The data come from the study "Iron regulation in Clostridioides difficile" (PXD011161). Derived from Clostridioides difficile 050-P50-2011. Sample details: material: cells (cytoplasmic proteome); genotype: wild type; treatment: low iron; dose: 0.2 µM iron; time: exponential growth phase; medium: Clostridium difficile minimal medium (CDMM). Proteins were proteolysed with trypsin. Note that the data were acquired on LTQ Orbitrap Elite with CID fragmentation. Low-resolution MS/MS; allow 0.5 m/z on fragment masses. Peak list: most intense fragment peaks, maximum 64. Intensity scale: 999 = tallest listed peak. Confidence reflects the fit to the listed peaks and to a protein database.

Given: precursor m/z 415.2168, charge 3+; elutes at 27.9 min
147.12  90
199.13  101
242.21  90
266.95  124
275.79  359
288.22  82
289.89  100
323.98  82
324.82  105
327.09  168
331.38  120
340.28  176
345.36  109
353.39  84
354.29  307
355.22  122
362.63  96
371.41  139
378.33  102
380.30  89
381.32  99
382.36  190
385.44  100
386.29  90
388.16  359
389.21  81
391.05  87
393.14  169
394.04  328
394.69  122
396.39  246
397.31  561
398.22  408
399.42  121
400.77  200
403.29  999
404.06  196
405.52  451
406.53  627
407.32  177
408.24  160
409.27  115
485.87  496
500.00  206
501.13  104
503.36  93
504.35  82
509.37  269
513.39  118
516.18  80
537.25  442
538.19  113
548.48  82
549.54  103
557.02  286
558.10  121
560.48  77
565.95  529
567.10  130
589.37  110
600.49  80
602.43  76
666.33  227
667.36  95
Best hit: LIHTLEENM[+15.9949]K
Confidence: 0.95
Molecular formula: C53H90N14O18S | Share of listed intensity explained: 20% | Taxon: Clostridioides difficile | Observed mass: 1242.629 Da
Fragment assignments:
ion	m/z
y1	147.12
a2	199.13
b5(2+)	289.89
b6(2+)	354.29
y8(2+)	509.37
y4	537.25
y4+i	538.19
b9(2+)	549.54
b5-H2O	560.48
y9(2+)	565.95
y5	666.33
y5+i	667.36